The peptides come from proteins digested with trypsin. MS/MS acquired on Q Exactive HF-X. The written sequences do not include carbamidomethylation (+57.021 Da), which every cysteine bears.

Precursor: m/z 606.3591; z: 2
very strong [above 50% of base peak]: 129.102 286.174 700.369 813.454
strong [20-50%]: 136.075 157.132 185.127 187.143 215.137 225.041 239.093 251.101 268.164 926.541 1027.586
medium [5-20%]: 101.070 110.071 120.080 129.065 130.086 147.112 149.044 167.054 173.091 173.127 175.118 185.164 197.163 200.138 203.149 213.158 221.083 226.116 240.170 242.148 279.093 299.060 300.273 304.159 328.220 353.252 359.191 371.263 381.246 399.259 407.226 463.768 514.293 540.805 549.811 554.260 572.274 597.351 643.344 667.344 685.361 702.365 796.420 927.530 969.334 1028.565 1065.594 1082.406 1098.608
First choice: IATLLGQRPDK (99%)
Modified residues: none; Elemental formula: C53H94N16O16; Explained intensity: 65%; Backbone bonds with an ion: 8 of 10; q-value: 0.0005
Fragment matches:
147.112 → y1
359.191 → y3
643.344 → y5
700.369 → y6
813.454 → y7
407.226 → y7^2
926.541 → y8
463.768 → y8^2
1027.586 → y9
514.293 → y9^2
1098.608 → y10
549.811 → y10^2
185.127 → b2
286.174 → b3
399.259 → b4
1065.594 → b10
129.102 → y1-H2O
130.086 → y1-NH3
796.420 → y7-NH3
540.805 → y10-H2O^2
268.164 → b3-H2O
381.246 → b4-H2O
157.132 → a2
371.263 → a4
597.351 → parent-H2O^2
173.091 → internal-AT
187.143 → internal-TL-CO
215.137 → internal-TL
328.220 → internal-TLL
101.070 → imm. Q